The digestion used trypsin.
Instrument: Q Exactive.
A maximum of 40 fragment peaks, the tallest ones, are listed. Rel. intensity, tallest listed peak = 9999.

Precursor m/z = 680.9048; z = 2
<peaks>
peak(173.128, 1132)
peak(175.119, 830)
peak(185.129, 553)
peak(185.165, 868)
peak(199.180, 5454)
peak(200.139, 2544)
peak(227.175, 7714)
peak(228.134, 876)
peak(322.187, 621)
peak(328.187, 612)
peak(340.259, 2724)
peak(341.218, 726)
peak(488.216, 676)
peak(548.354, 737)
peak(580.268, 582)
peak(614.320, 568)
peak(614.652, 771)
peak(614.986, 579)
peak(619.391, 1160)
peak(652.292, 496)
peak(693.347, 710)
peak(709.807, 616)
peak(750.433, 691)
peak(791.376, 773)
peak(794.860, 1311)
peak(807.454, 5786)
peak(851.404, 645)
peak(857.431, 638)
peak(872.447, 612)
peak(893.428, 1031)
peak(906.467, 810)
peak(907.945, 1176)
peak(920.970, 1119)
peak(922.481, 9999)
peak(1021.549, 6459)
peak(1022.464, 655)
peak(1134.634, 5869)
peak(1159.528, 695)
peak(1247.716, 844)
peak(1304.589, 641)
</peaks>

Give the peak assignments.
ion	m/z
y1	175.119
internal AL	185.129
a2	199.180
b2	227.175
y2	322.187
internal LVD	328.187
b3	340.259
y4	548.354
y5	619.391
y6	750.433
y7	807.454
y8	922.481
y9	1021.549
y10	1134.634
y11	1247.716

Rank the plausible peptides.
ILLVDGMALLFR
Estimated probability: 0.99
Probably co-isolated: NILIAVDGSHEAEWAFNR/3 at m/z 681.34, with b2 228.134, b3 341.218, y5 693.347, y7 893.428, y8 1022.464, y9 1159.528